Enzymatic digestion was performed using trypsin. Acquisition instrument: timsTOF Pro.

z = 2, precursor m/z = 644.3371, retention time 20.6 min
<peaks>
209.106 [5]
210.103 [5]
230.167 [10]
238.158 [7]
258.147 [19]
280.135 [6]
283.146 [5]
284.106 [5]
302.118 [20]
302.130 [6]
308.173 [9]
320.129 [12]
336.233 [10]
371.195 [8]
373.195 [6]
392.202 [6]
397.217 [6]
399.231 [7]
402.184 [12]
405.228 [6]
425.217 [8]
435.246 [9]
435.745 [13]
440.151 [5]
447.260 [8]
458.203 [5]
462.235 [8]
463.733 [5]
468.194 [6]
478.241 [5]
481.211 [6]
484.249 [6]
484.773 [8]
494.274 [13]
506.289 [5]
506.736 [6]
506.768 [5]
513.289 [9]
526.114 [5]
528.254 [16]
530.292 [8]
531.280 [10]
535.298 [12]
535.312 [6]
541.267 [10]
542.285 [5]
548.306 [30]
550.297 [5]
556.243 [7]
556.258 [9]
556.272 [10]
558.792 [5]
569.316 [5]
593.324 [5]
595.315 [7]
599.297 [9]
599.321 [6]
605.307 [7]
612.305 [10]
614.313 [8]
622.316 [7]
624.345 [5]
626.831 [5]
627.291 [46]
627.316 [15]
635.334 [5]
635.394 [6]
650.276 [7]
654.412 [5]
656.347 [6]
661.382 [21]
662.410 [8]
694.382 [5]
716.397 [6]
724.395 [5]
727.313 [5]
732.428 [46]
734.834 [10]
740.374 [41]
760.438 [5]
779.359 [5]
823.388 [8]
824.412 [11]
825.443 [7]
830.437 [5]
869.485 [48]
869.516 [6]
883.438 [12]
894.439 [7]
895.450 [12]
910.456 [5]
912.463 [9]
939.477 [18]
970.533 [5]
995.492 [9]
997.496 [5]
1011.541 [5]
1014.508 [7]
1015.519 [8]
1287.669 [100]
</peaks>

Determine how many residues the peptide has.
The peptide has 12 residues.

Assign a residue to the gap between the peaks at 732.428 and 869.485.
The residue mass of histidine (H) is 137.059, which matches the gap of 137.057.

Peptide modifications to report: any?
None.

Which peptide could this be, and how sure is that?
MSTVHAITATQK [0.99]

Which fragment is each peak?
y_2-NH3+: 258.147
b_3-H2O+: 302.118
internal VHA: 308.173
b_3+: 320.129
internal STVH: 425.217
y_8++: 435.246
y_4+: 447.260
y_9++: 484.773
y_5-H2O+: 530.292
y_5-NH3+: 531.280
y_10++: 535.298
y_5+: 548.306
b_5+: 556.258
a_6+: 599.297
b_6+: 627.291
precursor-H2O++: 635.334
y_6+: 661.382
y_7+: 732.428
b_7+: 740.374
y_8+: 869.485
b_9-H2O+: 894.439
b_9+: 912.463
b_10-H2O+: 995.492
precursor+: 1287.669